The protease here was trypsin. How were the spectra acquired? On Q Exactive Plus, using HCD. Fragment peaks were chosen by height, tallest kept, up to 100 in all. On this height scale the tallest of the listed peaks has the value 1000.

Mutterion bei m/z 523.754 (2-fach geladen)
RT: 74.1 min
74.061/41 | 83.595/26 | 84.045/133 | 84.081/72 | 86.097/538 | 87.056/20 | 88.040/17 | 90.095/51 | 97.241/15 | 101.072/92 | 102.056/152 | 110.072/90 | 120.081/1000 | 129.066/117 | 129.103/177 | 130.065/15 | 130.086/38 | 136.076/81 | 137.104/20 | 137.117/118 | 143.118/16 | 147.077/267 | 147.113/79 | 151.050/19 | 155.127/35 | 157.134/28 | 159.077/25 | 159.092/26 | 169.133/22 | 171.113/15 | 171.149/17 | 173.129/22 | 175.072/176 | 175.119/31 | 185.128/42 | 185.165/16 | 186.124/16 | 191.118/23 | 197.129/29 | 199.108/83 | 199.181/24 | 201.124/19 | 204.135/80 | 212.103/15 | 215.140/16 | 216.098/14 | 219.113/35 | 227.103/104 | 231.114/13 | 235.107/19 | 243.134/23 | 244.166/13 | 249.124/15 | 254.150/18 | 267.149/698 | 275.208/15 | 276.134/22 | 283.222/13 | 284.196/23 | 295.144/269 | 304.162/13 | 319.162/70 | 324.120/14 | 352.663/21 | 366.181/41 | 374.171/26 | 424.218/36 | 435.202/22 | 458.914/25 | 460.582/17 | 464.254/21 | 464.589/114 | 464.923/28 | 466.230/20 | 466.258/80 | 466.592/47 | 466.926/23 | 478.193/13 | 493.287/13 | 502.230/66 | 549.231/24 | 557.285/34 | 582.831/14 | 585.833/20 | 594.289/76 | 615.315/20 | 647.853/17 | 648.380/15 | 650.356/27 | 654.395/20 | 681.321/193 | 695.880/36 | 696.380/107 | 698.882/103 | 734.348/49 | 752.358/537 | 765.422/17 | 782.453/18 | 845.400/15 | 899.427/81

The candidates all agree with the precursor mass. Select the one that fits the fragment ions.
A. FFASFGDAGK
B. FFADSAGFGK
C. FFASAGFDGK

Answer C: FFASAGFDGK. Matched b and y fragment ions: 8 for A, 7 for B and 10 for C.

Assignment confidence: 99%
Assignments: {"immonium K-NH3": 84.081, "immonium D": 88.040, "internal-AG-CO": 101.072, "immonium F": 120.081, "internal-AG": 129.066, "y1-H2O": 129.103, "y1-NH3": 130.086, "y1": 147.113, "internal-AS": 159.077, "y2-H2O": 186.124, "internal-FA-CO": 191.118, "y2": 204.135, "internal-SAG": 216.098, "internal-FA": 219.113, "a2": 267.149, "internal-AGF": 276.134, "b2": 295.144, "y3": 319.162, "b3": 366.181, "b4-H2O": 435.202, "y4": 466.230, "y6": 594.289, "y7": 681.321, "y8-H2O": 734.348, "y8": 752.358, "y9": 899.427}